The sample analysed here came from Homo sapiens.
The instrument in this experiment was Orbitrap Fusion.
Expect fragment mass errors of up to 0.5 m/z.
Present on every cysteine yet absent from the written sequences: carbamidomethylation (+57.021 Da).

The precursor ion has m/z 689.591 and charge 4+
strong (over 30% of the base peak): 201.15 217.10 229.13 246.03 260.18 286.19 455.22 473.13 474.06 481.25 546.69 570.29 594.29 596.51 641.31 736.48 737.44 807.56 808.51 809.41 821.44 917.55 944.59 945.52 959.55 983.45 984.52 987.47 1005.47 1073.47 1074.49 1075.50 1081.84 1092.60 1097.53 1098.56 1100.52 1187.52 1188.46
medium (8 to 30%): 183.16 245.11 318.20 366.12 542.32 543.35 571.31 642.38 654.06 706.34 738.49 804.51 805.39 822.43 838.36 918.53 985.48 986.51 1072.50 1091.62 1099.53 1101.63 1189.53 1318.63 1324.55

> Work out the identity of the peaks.
y2 +YK[Label:13C(6)15N(2)] (318.20) | y3 +H (455.22) | y4 +D (570.29) | y5 +K[Label:13C(6)15N(2)] (706.34) | y6 +D (821.44) | y7 +Y (984.52) | y8 +L (1097.53) | y10 +NI (1324.55) | y15++ (959.55) | y17++ +PF (1081.84) | b2 +LD (229.13) | b5 +DIH (594.29) | b7 +PF (838.36) | b9 +YA (1072.50) | b10 +D (1187.52) | b8-H2O (983.45) | a2 (201.15) | y4 iso1 (571.31) | y7 iso1 (985.48) | y8 iso1 (1098.56) | b10 iso1 (1188.46)

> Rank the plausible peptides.
LDDIHPFYADLMNILYDK[Label:13C(6)15N(2)]DHYK[Label:13C(6)15N(2)]
Confidence: 0.99